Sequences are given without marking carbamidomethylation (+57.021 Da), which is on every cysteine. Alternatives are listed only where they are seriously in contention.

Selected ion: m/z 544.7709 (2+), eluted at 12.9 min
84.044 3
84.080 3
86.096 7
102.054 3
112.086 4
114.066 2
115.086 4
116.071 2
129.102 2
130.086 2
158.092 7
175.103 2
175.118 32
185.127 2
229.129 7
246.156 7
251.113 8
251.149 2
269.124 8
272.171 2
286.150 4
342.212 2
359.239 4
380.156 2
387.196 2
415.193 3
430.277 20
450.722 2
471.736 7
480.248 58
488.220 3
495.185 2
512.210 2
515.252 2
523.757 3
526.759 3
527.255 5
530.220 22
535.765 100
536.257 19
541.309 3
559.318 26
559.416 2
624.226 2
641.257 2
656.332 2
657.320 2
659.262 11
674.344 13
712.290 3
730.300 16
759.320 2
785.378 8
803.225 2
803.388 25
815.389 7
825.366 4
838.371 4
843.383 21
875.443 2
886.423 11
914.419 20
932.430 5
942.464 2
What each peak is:
m/z 175.118: y1+ +R
m/z 246.156: y2+ +A
m/z 359.239: y3+ +L
m/z 430.277: y4+ +A
m/z 559.318: y5+ +E
m/z 674.344: y6+ +D
m/z 803.388: y7+ +E
m/z 480.248: y8++ +R
m/z 286.150: b2+ +ER
m/z 415.193: b3+ +E
m/z 530.220: b4+ +D
m/z 659.262: b5+ +E
m/z 730.300: b6+ +A
m/z 843.383: b7+ +L
m/z 914.419: b8+ +A
m/z 158.092: y1-NH3+
m/z 229.129: y2-NH3+
m/z 342.212: y3-NH3+
m/z 541.309: y5-H2O+
m/z 656.332: y6-H2O+
m/z 657.320: y6-NH3+
m/z 785.378: y7-H2O+
m/z 942.464: y8-NH3+
m/z 471.736: y8-NH3++
m/z 269.124: b2-NH3+
m/z 512.210: b4-H2O+
m/z 641.257: b5-H2O+
m/z 712.290: b6-H2O+
m/z 825.366: b7-H2O+
m/z 102.054: a1+
m/z 387.196: a3+
m/z 815.389: a7+
m/z 886.423: a8+
m/z 535.765: precursor-H2O++
m/z 536.257: precursor-NH3++
m/z 185.127: int(AL)
m/z 84.044: Imm-E-H2O
m/z 86.096: Imm-L/I
m/z 112.086: Imm-R-NH3
Assignment: EREDEALAR
Reliability: 0.99
PTMs: none; Elemental formula: C43H73N15O18; Calculated monoisotopic mass: 1087.5258 Da; Share of listed intensity explained: 88%; Cleavages seen: 8 of 8; Protein match: K Homology domain-containing protein (TGRH88_021880, A0A7J6KGG1); Location: 1420-1428; Species: Toxoplasma gondii; Measured neutral mass: 1087.527 Da; Order taken from the database: none

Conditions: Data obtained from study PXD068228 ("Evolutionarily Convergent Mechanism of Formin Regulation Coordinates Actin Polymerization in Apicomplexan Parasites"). The origin of the sample is Toxoplasma gondii ME49. Experimental condition: strain: ME49; extract: in-gel tryptic digest. Protease used: trypsin. Instrument = Orbitrap Eclipse.